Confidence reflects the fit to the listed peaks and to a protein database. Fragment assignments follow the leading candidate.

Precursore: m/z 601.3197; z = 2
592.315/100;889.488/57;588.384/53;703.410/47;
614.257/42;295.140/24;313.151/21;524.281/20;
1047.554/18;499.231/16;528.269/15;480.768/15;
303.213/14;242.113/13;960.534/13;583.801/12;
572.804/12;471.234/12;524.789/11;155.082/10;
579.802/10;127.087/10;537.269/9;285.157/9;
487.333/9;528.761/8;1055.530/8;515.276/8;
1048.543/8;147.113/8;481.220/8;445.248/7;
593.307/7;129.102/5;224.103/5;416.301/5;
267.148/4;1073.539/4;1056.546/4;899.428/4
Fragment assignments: 127.087: a2, 129.102: y1-H2O, 147.113: y1, 155.082: b2, 224.103: b3-H2O, 242.113: b3, 285.157: a4, 295.140: b4-H2O, 303.213: y2, 313.151: b4, 416.301: y3, 445.248: y7++, 471.234: a5, 480.768: y8++, 481.220: b5-H2O, 487.333: y4, 499.231: b5, 515.276: y9-H2O++, 524.281: y9++, 528.269: b10++, 572.804: y10++, 588.384: y5, 592.315: precursor-H2O++, 614.257: b6, 703.410: y6, 889.488: y7, 899.428: b9, 960.534: y8, 1047.554: y9, 1055.530: b10
Possible identities:
1) GPSAWDTAIRK | 0.99
Modifications: none
Molecular formula: C53H84N16O16
Monoisotopic mass: 1200.6251 Da
Share of listed intensity explained: 88%
Observed mass: 1200.625 Da
Order not fixed by the main ion series: none

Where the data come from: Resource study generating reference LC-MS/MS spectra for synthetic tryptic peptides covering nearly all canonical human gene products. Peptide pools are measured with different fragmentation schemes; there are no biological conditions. Fragmentation by HCD. Origin: chemical peptide synthesis.